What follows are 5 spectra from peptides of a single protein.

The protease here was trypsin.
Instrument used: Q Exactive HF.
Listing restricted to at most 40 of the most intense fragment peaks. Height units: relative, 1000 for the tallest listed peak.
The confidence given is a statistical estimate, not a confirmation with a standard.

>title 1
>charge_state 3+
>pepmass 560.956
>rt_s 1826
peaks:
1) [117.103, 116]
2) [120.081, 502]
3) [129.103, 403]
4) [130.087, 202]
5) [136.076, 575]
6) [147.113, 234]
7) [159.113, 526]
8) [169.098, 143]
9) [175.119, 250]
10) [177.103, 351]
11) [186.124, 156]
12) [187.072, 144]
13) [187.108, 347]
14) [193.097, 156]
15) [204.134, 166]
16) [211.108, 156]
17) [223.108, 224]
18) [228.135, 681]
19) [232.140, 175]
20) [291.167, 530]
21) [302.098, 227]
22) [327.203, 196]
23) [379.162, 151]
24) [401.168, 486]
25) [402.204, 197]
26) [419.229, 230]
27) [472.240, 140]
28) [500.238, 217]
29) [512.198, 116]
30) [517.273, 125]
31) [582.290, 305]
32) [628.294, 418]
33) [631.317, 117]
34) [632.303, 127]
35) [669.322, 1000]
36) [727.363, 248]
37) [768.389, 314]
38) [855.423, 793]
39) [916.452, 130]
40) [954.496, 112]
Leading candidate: VQVGEDVVSVSYQSGK (confident)
Ion assignments:
147.113  y1 +K
204.134  y2 +G
291.167  y3 +S
419.229  y4 +Q
582.290  y5 +Y
669.322  y6 +S
768.389  y7 +V
855.423  y8 +S
954.496  y9 +V
228.135  b2 +VQ
327.203  b3 +V
628.294  b6 +GED
727.363  b7 +V
129.103  y1-H2O
130.087  y1-NH3
186.124  y2-H2O
187.108  y2-NH3
402.204  y4-NH3
211.108  b2-NH3
187.072  int GE
302.098  int GED
379.162  int SYQ
401.168  int VGED
136.076  Imm-Y

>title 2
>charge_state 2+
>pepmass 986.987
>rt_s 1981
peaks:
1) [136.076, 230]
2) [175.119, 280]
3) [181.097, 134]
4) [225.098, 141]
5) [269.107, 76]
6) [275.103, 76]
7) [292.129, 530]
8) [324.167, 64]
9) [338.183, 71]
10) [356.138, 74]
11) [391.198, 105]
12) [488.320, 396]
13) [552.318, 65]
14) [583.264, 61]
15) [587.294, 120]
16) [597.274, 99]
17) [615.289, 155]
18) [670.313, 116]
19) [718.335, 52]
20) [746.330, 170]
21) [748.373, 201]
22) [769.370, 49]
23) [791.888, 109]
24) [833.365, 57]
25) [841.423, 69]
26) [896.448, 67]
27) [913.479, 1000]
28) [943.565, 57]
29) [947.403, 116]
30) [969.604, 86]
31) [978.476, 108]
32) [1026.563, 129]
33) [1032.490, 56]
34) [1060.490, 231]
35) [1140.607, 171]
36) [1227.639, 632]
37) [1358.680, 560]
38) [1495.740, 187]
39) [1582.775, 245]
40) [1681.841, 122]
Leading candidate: YQVSHMSNIPYTTIYR (confident)
Ion assignments:
175.119  y1 +R
338.183  y2 +Y
552.318  y4 +TI
913.479  y7 +PYT
1026.563  y8 +I
1140.607  y9 +N
1227.639  y10 +S
1358.680  y11 +M
1495.740  y12 +H
748.373  y12++
1582.775  y13 +S
791.888  y13++
1681.841  y14 +V
841.423  y14++
292.129  b2 +YQ
391.198  b3 +V
615.289  b5 +SH
746.330  b6 +M
833.365  b7 +S
947.403  b8 +N
1060.490  b9 +I
896.448  y7-NH3
275.103  b2-NH3
597.274  b5-H2O
587.294  a5
718.335  a6
1032.490  a9
978.476  precursor-NH3++
225.098  int SH
269.107  int HM
324.167  int VSH
356.138  int SHM
136.076  Imm-Y

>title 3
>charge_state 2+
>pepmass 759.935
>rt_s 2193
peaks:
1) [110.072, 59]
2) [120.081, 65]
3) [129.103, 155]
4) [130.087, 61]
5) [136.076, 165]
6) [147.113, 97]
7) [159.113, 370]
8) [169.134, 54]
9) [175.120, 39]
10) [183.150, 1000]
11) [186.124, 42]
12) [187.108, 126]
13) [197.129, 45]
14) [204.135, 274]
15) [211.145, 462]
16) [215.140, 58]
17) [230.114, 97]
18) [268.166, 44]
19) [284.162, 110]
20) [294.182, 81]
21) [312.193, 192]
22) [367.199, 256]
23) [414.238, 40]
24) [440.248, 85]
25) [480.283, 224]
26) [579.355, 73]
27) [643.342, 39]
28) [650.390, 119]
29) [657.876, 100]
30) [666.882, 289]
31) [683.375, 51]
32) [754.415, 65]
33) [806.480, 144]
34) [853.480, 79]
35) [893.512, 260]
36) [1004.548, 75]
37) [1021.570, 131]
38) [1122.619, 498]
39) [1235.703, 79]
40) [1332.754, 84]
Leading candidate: SVPITQSGVAVLYGK (confident)
Ion assignments:
147.113  y1 +K
204.135  y2 +G
367.199  y3 +Y
480.283  y4 +L
579.355  y5 +V
650.390  y6 +A
806.480  y8 +GV
893.512  y9 +S
1021.570  y10 +Q
1122.619  y11 +T
1235.703  y12 +I
1332.754  y13 +P
666.882  y13++
187.108  b2 +SV
284.162  b3 +P
129.103  y1-H2O
130.087  y1-NH3
186.124  y2-H2O
1004.548  y10-NH3
657.876  y13-H2O++
159.113  a2
169.134  int VP-CO
183.150  int PI-CO
197.129  int VP
211.145  int PI
215.140  int IT
230.114  int TQ
294.182  int PIT-H2O
312.193  int PIT
440.248  int PITQ
136.076  Imm-Y

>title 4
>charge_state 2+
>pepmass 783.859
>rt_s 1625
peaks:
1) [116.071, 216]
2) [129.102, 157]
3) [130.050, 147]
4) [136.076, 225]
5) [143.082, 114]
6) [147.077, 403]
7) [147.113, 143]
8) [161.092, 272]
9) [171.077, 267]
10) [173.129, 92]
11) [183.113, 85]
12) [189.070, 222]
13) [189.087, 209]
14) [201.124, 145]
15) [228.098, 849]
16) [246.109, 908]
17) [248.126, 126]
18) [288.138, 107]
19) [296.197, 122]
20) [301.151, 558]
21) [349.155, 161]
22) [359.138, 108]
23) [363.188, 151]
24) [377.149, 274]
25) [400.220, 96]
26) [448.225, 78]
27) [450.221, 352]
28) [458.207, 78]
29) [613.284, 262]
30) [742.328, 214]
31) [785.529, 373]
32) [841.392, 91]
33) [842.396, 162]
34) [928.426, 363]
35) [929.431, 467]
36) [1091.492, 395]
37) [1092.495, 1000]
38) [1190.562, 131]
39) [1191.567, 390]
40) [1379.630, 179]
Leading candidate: STGMVYSVEYSSEK (confident)
Ion assignments:
147.113  y1 +K
363.188  y3 +SE
450.221  y4 +S
613.284  y5 +Y
742.328  y6 +E
841.392  y7 +V
928.426  y8 +S
1091.492  y9 +Y
1190.562  y10 +V
189.087  b2 +ST
246.109  b3 +G
377.149  b4 +M
129.102  y1-H2O
171.077  b2-H2O
228.098  b3-H2O
359.138  b4-H2O
458.207  b5-H2O
161.092  a2
349.155  a4
189.070  int GM
288.138  int GMV
136.076  Imm-Y

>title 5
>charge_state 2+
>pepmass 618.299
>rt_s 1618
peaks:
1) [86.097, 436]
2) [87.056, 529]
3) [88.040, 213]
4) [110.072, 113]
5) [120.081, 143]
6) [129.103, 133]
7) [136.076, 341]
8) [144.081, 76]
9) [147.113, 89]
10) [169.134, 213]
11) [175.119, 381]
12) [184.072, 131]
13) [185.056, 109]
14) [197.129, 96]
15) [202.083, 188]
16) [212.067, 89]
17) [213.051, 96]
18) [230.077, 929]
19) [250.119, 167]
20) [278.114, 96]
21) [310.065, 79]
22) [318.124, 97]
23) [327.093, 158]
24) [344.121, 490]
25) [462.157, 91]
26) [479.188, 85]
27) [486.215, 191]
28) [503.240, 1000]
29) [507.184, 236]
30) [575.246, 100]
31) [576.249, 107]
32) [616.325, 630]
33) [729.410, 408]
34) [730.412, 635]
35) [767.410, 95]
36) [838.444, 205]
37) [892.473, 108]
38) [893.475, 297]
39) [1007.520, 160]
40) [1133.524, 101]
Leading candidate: NDNYILPAC[+57.0215]R (confident)
Ion assignments:
175.119  y1 +R
503.240  y4 +PAC[+57.0215]
616.325  y5 +L
729.410  y6 +I
892.473  y7 +Y
230.077  b2 +ND
344.121  b3 +N
507.184  b4 +Y
318.124  y2-NH3
486.215  y4-NH3
212.067  b2-H2O
213.051  b2-NH3
327.093  b3-NH3
87.056  a1
202.083  a2
479.188  a4
250.119  int NY-CO
278.114  int NY
86.097  Imm-L/I
88.040  Imm-D
136.076  Imm-Y

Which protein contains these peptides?
Vitellogenin B (A0A4Y5R7W2, Locusta migratoria).

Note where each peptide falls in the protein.
YQVSHMSNIPYTTIYR (582-597), STGMVYSVEYSSEK (630-643), NDNYILPACR (924-933), VQVGEDVVSVSYQSGK (1117-1132), SVPITQSGVAVLYGK (1141-1155).

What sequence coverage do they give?
They cover 5% of the protein, 71 of its 1371 residues.